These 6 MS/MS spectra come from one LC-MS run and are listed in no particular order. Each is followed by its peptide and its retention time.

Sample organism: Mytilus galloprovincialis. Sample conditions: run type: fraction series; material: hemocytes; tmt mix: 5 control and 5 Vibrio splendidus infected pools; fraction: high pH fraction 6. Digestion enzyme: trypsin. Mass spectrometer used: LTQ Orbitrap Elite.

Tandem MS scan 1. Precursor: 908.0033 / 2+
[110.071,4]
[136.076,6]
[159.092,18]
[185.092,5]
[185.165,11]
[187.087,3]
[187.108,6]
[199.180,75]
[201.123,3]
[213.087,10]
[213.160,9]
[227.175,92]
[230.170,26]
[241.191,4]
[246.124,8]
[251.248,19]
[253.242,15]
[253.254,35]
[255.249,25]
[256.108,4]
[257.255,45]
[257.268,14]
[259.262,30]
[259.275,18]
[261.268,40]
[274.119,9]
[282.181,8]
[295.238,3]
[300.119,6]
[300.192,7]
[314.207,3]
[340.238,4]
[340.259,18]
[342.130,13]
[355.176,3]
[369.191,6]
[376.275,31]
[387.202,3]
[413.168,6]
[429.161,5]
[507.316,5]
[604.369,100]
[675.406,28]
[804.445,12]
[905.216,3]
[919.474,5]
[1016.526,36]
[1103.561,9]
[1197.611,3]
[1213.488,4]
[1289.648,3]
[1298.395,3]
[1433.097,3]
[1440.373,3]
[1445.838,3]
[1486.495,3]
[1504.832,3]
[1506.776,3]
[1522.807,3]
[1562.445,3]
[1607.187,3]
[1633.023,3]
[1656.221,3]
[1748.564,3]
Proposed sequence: IILVSWSPDEAPMK(tmt) - almost certain, 99%
Fragment annotation:
[110.071,4] = ?
[136.076,6] = ?
[159.092,18] = imm(W)
[185.092,5] = internal-SP
[185.165,11] = internal-LV-CO
[187.087,3] = ?
[187.108,6] = internal-VS
[199.180,75] = a2
[201.123,3] = ?
[213.087,10] = internal-PD
[213.160,9] = internal-LV
[227.175,92] = b2
[230.170,26] = cleaved tag
[241.191,4] = ?
[246.124,8] = internal-SW-CO
[251.248,19] = ?
[253.242,15] = ?
[253.254,35] = ?
[255.249,25] = ?
[256.108,4] = internal-SW-H2O
[257.255,45] = ?
[257.268,14] = ?
[259.262,30] = ?
[259.275,18] = ?
[261.268,40] = ?
[274.119,9] = internal-SW
[282.181,8] = internal-LVS-H2O
[295.238,3] = ?
[300.119,6] = internal-SPD
[300.192,7] = internal-LVS
[314.207,3] = ?
[340.238,4] = ?
[340.259,18] = b3
[342.130,13] = internal-PDE
[355.176,3] = ?
[369.191,6] = ?
[376.275,31] = y1
[387.202,3] = ?
[413.168,6] = internal-PDEA
[429.161,5] = internal-SPDE
[507.316,5] = y2
[604.369,100] = y3
[675.406,28] = y4
[804.445,12] = y5
[905.216,3] = ?
[919.474,5] = y6
[1016.526,36] = y7
[1103.561,9] = y8
[1197.611,3] = ?
[1213.488,4] = ?
[1289.648,3] = y9
[1298.395,3] = ?
[1433.097,3] = ?
[1440.373,3] = ?
[1445.838,3] = ?
[1486.495,3] = ?
[1504.832,3] = ?
[1506.776,3] = ?
[1522.807,3] = ?
[1562.445,3] = ?
[1607.187,3] = ?
[1633.023,3] = ?
[1656.221,3] = ?
[1748.564,3] = ?
RT (min): 147.9

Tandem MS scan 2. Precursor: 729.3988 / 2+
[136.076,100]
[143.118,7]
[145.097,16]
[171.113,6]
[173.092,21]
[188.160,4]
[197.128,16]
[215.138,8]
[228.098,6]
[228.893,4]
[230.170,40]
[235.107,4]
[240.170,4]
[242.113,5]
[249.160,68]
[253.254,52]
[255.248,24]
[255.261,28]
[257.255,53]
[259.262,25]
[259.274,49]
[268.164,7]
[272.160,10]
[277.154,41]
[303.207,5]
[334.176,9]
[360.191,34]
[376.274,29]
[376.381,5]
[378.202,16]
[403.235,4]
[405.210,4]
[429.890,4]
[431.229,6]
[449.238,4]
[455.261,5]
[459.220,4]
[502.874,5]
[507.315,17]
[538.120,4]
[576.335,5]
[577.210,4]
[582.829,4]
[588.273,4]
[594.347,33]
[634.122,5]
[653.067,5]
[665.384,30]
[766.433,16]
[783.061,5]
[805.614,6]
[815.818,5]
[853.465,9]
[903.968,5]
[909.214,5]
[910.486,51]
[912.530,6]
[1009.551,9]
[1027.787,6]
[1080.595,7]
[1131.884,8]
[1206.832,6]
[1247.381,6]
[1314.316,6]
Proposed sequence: YLTAVGSTASMK(tmt) - almost certain, 99%
Fragment annotation:
[136.076,100] = imm(Y)
[143.118,7] = internal-AV-CO
[145.097,16] = internal-TA-CO
[171.113,6] = internal-AV
[173.092,21] = internal-TA
[188.160,4] = ?
[197.128,16] = internal-LT-H2O
[215.138,8] = internal-LT
[228.098,6] = ?
[228.893,4] = ?
[230.170,40] = cleaved tag
[235.107,4] = ?
[240.170,4] = ?
[242.113,5] = ?
[249.160,68] = a2
[253.254,52] = ?
[255.248,24] = ?
[255.261,28] = ?
[257.255,53] = ?
[259.262,25] = ?
[259.274,49] = ?
[268.164,7] = ?
[272.160,10] = internal-TAV
[277.154,41] = b2
[303.207,5] = ?
[334.176,9] = ?
[360.191,34] = b3-H2O
[376.274,29] = y1
[376.381,5] = ?
[378.202,16] = b3
[403.235,4] = ?
[405.210,4] = ?
[429.890,4] = ?
[431.229,6] = b4-H2O
[449.238,4] = b4
[455.261,5] = ?
[459.220,4] = ?
[502.874,5] = ?
[507.315,17] = y2
[538.120,4] = ?
[576.335,5] = y3-H2O
[577.210,4] = ?
[582.829,4] = ?
[588.273,4] = ?
[594.347,33] = y3
[634.122,5] = ?
[653.067,5] = ?
[665.384,30] = y4
[766.433,16] = y5
[783.061,5] = ?
[805.614,6] = ?
[815.818,5] = ?
[853.465,9] = y6
[903.968,5] = ?
[909.214,5] = ?
[910.486,51] = y7
[912.530,6] = ?
[1009.551,9] = y8
[1027.787,6] = ?
[1080.595,7] = y9
[1131.884,8] = ?
[1206.832,6] = ?
[1247.381,6] = ?
[1314.316,6] = ?
RT (min): 86.0

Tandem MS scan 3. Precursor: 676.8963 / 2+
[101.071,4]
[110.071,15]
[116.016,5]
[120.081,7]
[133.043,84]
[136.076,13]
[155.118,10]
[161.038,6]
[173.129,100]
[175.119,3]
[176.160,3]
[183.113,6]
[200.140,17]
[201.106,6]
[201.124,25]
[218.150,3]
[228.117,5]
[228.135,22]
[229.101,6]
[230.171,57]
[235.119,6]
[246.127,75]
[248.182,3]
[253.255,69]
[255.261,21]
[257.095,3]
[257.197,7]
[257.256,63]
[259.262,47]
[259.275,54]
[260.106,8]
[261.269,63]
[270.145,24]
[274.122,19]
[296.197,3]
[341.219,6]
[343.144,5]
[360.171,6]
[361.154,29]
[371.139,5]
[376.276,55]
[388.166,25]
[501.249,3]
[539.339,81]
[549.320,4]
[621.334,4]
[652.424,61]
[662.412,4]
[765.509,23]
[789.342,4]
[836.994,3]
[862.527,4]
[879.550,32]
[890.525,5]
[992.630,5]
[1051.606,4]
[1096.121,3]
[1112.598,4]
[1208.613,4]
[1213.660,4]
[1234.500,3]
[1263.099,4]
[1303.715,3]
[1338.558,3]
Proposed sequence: TVC(cam)INLLYK(tmt) - almost certain, 99%
Fragment annotation:
[101.071,4] = ?
[110.071,15] = ?
[116.016,5] = ?
[120.081,7] = ?
[133.043,84] = imm(C(cam))
[136.076,13] = imm(Y)
[155.118,10] = ?
[161.038,6] = ?
[173.129,100] = a2
[175.119,3] = ?
[176.160,3] = ?
[183.113,6] = b2-H2O
[200.140,17] = ?
[201.106,6] = ?
[201.124,25] = b2
[218.150,3] = ?
[228.117,5] = ?
[228.135,22] = ?
[229.101,6] = ?
[230.171,57] = cleaved tag
[235.119,6] = ?
[246.127,75] = ?
[248.182,3] = ?
[253.255,69] = ?
[255.261,21] = ?
[257.095,3] = ?
[257.197,7] = ?
[257.256,63] = ?
[259.262,47] = ?
[259.275,54] = ?
[260.106,8] = ?
[261.269,63] = ?
[270.145,24] = ?
[274.122,19] = ?
[296.197,3] = ?
[341.219,6] = internal-INL
[343.144,5] = b3-H2O
[360.171,6] = ?
[361.154,29] = b3
[371.139,5] = ?
[376.276,55] = y1
[388.166,25] = internal-C(cam)IN
[501.249,3] = internal-C(cam)INL
[539.339,81] = y2
[549.320,4] = ?
[621.334,4] = ?
[652.424,61] = y3
[662.412,4] = ?
[765.509,23] = y4
[789.342,4] = ?
[836.994,3] = ?
[862.527,4] = y5-NH3
[879.550,32] = y5
[890.525,5] = ?
[992.630,5] = y6
[1051.606,4] = ?
[1096.121,3] = ?
[1112.598,4] = ?
[1208.613,4] = ?
[1213.660,4] = ?
[1234.500,3] = ?
[1263.099,4] = ?
[1303.715,3] = ?
[1338.558,3] = ?
RT (min): 123.8

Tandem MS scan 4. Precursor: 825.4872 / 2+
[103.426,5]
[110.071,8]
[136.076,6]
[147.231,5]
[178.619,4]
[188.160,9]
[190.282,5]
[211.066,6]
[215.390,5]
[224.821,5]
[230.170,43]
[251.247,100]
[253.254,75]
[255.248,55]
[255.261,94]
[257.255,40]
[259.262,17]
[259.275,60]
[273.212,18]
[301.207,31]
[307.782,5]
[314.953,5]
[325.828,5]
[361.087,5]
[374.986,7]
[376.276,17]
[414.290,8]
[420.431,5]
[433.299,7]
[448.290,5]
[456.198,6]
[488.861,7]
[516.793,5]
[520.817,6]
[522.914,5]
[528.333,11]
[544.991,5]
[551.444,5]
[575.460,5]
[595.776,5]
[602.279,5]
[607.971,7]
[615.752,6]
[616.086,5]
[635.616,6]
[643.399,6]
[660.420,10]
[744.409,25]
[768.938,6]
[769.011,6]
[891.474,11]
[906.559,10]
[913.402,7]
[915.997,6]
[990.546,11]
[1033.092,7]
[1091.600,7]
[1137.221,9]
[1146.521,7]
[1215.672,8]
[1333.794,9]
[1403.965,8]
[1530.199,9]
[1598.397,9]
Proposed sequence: (tmt)-ALNTN(deam)FVQGVK(tmt) - highly likely, 95%
Fragment annotation:
[103.426,5] = ?
[110.071,8] = ?
[136.076,6] = ?
[147.231,5] = ?
[178.619,4] = ?
[188.160,9] = ?
[190.282,5] = ?
[211.066,6] = ?
[215.390,5] = ?
[224.821,5] = ?
[230.170,43] = cleaved tag
[251.247,100] = ?
[253.254,75] = ?
[255.248,55] = ?
[255.261,94] = ?
[257.255,40] = ?
[259.262,17] = ?
[259.275,60] = ?
[273.212,18] = a1
[301.207,31] = b1
[307.782,5] = ?
[314.953,5] = ?
[325.828,5] = ?
[361.087,5] = ?
[374.986,7] = ?
[376.276,17] = y1
[414.290,8] = b2
[420.431,5] = ?
[433.299,7] = ?
[448.290,5] = ?
[456.198,6] = ?
[488.861,7] = ?
[516.793,5] = ?
[520.817,6] = ?
[522.914,5] = ?
[528.333,11] = b3
[544.991,5] = ?
[551.444,5] = ?
[575.460,5] = ?
[595.776,5] = ?
[602.279,5] = ?
[607.971,7] = ?
[615.752,6] = ?
[616.086,5] = ?
[635.616,6] = ?
[643.399,6] = y4-NH3
[660.420,10] = y4
[744.409,25] = b5
[768.938,6] = ?
[769.011,6] = ?
[891.474,11] = b6
[906.559,10] = y6
[913.402,7] = ?
[915.997,6] = ?
[990.546,11] = b7
[1033.092,7] = ?
[1091.600,7] = ?
[1137.221,9] = ?
[1146.521,7] = ?
[1215.672,8] = ?
[1333.794,9] = ?
[1403.965,8] = ?
[1530.199,9] = ?
[1598.397,9] = ?
RT (min): 117.6

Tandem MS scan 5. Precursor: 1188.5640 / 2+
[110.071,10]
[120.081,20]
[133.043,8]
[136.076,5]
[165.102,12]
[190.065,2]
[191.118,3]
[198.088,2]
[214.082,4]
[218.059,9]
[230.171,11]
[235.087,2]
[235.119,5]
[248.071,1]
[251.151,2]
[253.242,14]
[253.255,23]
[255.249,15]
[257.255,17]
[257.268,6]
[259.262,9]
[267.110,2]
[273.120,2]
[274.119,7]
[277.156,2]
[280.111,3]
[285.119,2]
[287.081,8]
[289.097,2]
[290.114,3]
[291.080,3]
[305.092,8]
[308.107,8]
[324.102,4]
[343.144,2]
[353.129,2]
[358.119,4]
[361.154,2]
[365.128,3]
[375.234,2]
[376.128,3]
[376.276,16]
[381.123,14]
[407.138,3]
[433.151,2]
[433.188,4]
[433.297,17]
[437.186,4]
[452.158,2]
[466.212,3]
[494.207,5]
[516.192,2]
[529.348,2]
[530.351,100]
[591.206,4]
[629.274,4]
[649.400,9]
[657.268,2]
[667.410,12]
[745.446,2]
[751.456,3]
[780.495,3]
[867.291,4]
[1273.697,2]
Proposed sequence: FC(cam)GSAGC(cam)SLYGC(cam)YLLHPGK(tmt) - almost certain, 99%
Fragment annotation:
[110.071,10] = imm(H)
[120.081,20] = imm(F)
[133.043,8] = imm(C(cam))
[136.076,5] = imm(Y)
[165.102,12] = ?
[190.065,2] = internal-C(cam)G-CO
[191.118,3] = ?
[198.088,2] = ?
[214.082,4] = ?
[218.059,9] = internal-C(cam)G
[230.171,11] = cleaved tag
[235.087,2] = ?
[235.119,5] = internal-HP
[248.071,1] = internal-C(cam)S
[251.151,2] = internal-LH
[253.242,14] = ?
[253.255,23] = ?
[255.249,15] = ?
[257.255,17] = ?
[257.268,6] = ?
[259.262,9] = ?
[267.110,2] = ?
[273.120,2] = internal-GSAG
[274.119,7] = ?
[277.156,2] = internal-LY
[280.111,3] = a2
[285.119,2] = ?
[287.081,8] = internal-C(cam)GS-H2O
[289.097,2] = internal-AGC(cam)
[290.114,3] = ?
[291.080,3] = ?
[305.092,8] = internal-C(cam)GS
[308.107,8] = b2
[324.102,4] = internal-C(cam)Y
[343.144,2] = internal-C(cam)SL-H2O
[353.129,2] = ?
[358.119,4] = ?
[361.154,2] = internal-C(cam)SL
[365.128,3] = b3
[375.234,2] = ?
[376.128,3] = internal-C(cam)GSA
[376.276,16] = y1
[381.123,14] = internal-YGC(cam)
[407.138,3] = ?
[433.151,2] = ?
[433.188,4] = ?
[433.297,17] = y2
[437.186,4] = internal-C(cam)YL
[452.158,2] = b4
[466.212,3] = ?
[494.207,5] = internal-LYGC(cam)
[516.192,2] = ?
[529.348,2] = ?
[530.351,100] = y3
[591.206,4] = ?
[629.274,4] = ?
[649.400,9] = y4-H2O
[657.268,2] = ?
[667.410,12] = y4
[745.446,2] = ?
[751.456,3] = ?
[780.495,3] = y5
[867.291,4] = ?
[1273.697,2] = y9
RT (min): 118.6

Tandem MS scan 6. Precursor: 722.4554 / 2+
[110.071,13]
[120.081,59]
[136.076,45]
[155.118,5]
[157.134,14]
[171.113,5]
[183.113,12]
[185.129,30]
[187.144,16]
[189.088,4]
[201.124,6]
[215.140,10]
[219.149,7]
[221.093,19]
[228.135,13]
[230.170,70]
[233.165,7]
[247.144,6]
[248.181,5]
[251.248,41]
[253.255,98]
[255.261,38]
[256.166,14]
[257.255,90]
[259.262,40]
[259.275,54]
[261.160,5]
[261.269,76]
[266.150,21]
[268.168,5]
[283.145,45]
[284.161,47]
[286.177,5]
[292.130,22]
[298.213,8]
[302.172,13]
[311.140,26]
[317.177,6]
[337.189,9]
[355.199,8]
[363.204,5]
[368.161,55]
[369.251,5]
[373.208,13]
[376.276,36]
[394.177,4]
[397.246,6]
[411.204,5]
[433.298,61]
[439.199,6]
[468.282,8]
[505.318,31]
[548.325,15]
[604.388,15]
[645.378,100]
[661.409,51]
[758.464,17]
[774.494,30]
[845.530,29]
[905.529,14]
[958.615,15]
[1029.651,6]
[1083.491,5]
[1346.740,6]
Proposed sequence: LSTIALALGVEK(tmt) - almost certain, 99%
Fragment annotation:
[110.071,13] = ?
[120.081,59] = ?
[136.076,45] = ?
[155.118,5] = ?
[157.134,14] = ?
[171.113,5] = ?
[183.113,12] = b2-H2O
[185.129,30] = ?
[187.144,16] = ?
[189.088,4] = ?
[201.124,6] = b2
[215.140,10] = ?
[219.149,7] = ?
[221.093,19] = ?
[228.135,13] = ?
[230.170,70] = cleaved tag
[233.165,7] = ?
[247.144,6] = ?
[248.181,5] = ?
[251.248,41] = ?
[253.255,98] = ?
[255.261,38] = ?
[256.166,14] = ?
[257.255,90] = ?
[259.262,40] = ?
[259.275,54] = ?
[261.160,5] = ?
[261.269,76] = ?
[266.150,21] = ?
[268.168,5] = ?
[283.145,45] = ?
[284.161,47] = b3-H2O
[286.177,5] = ?
[292.130,22] = ?
[298.213,8] = ?
[302.172,13] = b3
[311.140,26] = ?
[317.177,6] = ?
[337.189,9] = ?
[355.199,8] = ?
[363.204,5] = ?
[368.161,55] = ?
[369.251,5] = ?
[373.208,13] = ?
[376.276,36] = y1
[394.177,4] = ?
[397.246,6] = b4-H2O
[411.204,5] = ?
[433.298,61] = ?
[439.199,6] = ?
[468.282,8] = b5-H2O
[505.318,31] = y2
[548.325,15] = ?
[604.388,15] = y3
[645.378,100] = ?
[661.409,51] = y4
[758.464,17] = ?
[774.494,30] = y5
[845.530,29] = y6
[905.529,14] = ?
[958.615,15] = y7
[1029.651,6] = y8
[1083.491,5] = ?
[1346.740,6] = ?
RT (min): 136.8